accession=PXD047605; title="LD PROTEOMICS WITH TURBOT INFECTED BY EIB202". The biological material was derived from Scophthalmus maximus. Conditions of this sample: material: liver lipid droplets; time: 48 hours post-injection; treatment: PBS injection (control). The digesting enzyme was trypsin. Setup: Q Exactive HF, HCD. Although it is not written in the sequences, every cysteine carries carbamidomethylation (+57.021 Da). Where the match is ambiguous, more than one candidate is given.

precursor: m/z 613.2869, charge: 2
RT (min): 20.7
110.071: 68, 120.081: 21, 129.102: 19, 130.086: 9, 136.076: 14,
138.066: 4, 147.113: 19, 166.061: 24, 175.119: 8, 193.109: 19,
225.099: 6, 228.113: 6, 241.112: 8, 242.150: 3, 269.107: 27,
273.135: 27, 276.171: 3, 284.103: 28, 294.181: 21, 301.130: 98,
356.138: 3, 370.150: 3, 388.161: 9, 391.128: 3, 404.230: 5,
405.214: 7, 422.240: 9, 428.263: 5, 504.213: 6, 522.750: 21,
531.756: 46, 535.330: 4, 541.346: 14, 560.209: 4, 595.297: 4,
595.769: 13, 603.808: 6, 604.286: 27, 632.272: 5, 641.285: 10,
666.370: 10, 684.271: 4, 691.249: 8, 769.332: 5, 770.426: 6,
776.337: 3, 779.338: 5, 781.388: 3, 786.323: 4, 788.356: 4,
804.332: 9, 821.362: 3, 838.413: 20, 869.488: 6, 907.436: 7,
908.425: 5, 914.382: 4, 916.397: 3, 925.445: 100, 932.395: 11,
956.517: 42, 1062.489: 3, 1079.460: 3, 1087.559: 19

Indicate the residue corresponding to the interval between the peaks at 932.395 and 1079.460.
The observed gap, 147.065, agrees with the residue mass of phenylalanine (F), 147.068.

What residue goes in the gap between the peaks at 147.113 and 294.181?
The distance between the peaks is 147.068, which fits the residue mass of phenylalanine (F), 147.068.

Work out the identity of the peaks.
immonium H at 110.071; immonium F at 120.081; y1-18 at 129.102; y1-17 at 130.086; immonium Y at 136.076; y1 at 147.113; internal HS at 225.099; internal LQ at 242.150; a2 at 273.135; y2-18 at 276.171; y2 at 294.181; b2 at 301.130; b3-18 at 370.150; b3 at 388.161; internal SGDM at 391.128; y3-18 at 404.230; y3-17 at 405.214; y3 at 422.240; y9-18^2 at 522.750; y9^2 at 531.756; y4 at 535.330; b5 at 560.209; parent-18^2 at 604.286; y5 at 666.370; b6 at 691.249; a7 at 776.337; y6 at 781.388; b7-18 at 786.323; b7 at 804.332; y7 at 838.413; y8-18 at 907.436; y8-17 at 908.425; b8-18 at 914.382; y8 at 925.445; b8 at 932.395; b9 at 1079.460

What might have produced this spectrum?
- YHSGDMLQFK, 99%

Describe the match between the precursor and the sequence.
The deviation from the calculated m/z of 613.2871 is -0.4 ppm.